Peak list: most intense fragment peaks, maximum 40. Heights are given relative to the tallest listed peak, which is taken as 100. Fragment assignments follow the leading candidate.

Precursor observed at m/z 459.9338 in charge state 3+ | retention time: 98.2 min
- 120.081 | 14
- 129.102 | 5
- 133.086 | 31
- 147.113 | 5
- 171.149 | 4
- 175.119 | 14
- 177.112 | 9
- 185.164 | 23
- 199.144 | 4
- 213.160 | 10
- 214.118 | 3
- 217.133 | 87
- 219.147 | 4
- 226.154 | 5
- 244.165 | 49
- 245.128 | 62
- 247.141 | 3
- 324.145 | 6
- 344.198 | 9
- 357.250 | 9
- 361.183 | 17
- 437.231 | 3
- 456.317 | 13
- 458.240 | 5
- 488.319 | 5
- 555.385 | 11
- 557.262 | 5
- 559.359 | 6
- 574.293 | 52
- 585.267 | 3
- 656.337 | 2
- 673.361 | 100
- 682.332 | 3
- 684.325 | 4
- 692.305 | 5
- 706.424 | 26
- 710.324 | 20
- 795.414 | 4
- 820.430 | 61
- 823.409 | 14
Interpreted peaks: y1 +K (147.11) | y2 +P (244.17) | y3 +I (357.25) | y4 +V (456.32) | y5 +V (555.39) | b2 +WH (324.15) | b3 +I (437.23) | b6 +DTG (710.32) | b7 +L (823.41) | y1-H2O (129.10) | y2-H2O (226.15) | a6 (682.33) | a7 (795.41)
Best match: WHIDTGLVVIPK - 65%; or WHLDTGLVVIPK - 30%
Leucine and isoleucine cannot be told apart here.

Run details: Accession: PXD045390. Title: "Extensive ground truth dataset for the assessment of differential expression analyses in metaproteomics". The protease used was trypsin. MS instrument: Orbitrap Exploris 480 | fragmentation: HCD.